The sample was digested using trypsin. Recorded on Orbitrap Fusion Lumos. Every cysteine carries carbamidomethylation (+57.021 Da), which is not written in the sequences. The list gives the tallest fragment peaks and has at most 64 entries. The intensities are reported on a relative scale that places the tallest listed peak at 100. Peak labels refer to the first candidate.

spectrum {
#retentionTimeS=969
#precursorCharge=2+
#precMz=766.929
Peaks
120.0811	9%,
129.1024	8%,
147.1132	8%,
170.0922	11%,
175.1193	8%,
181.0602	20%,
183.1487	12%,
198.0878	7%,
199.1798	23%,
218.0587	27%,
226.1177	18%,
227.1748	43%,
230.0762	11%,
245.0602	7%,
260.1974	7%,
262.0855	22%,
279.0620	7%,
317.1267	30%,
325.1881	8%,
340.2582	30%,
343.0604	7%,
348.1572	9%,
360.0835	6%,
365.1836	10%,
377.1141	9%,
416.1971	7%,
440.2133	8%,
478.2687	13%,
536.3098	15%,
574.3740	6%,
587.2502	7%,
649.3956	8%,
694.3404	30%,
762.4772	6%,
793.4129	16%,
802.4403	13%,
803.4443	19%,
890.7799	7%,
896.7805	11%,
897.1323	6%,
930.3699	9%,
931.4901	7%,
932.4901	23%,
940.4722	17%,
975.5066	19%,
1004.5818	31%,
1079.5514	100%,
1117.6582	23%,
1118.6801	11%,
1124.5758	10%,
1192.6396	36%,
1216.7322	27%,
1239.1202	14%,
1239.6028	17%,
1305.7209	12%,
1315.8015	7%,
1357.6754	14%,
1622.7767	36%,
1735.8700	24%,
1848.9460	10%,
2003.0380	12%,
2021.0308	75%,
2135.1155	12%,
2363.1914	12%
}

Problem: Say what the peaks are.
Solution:
y1 +K: 147.11
y2 +L: 260.20
y4 +FE: 536.31
y5 +L: 649.40
y6 +L: 762.48
y8 +NQ: 1004.58
y9 +L: 1117.66
y10 +V: 1216.73
y11 +V: 1315.80
b2 +GC: 218.06
b3 +V: 317.13
b4 +V: 416.20
y1-H2O: 129.10
imm. F: 120.08

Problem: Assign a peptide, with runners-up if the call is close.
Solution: GCVVLNQLLFELK - 0.99

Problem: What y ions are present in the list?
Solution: y1, y2, y4, y5, y6, y8, y9, y10 and y11.

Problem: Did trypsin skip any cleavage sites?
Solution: No, none.

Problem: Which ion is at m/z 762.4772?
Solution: m/z 762.4772, ion y6, the last 6 residues (LLFELK), charge 1+.